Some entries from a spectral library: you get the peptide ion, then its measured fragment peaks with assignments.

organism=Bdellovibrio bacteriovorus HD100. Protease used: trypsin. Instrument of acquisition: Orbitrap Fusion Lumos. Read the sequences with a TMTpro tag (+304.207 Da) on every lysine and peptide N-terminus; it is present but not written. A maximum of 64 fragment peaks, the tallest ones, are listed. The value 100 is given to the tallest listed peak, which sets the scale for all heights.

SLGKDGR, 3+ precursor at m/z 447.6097
215.114 7 y2-NH3
226.814 6
226.831 5
230.170 7
232.140 100 y2
233.180 4
305.214 5 whole tag
330.141 2 y3-NH3
347.168 3 y3
361.026 2
362.026 3
364.252 2 a1
374.235 2
376.251 2
388.288 3
392.246 15 b1
441.606 4 precursor-H2O+++
475.294 1 y6++
483.833 3
490.331 2
497.830 6 b4++
555.344 45 b5++
584.840 12
590.343 55
592.348 41
593.351 84
604.340 2
604.841 4
605.356 4 internal GKD
606.343 3
607.350 6
681.378 1
718.440 1 internal LGKD
733.429 1
745.294 1
787.403 1
795.442 1
801.447 3
805.473 2
819.465 3 y5-NH3
836.488 2 y5
837.512 1
839.529 1
858.458 1
874.468 1
876.474 2
880.512 1
947.509 3
948.547 8
952.554 6
954.560 13
956.537 6
1018.542 39
1020.536 17
1026.563 29
1028.577 15
1030.576 53
1032.576 36
1058.571 13
Confidence: 90%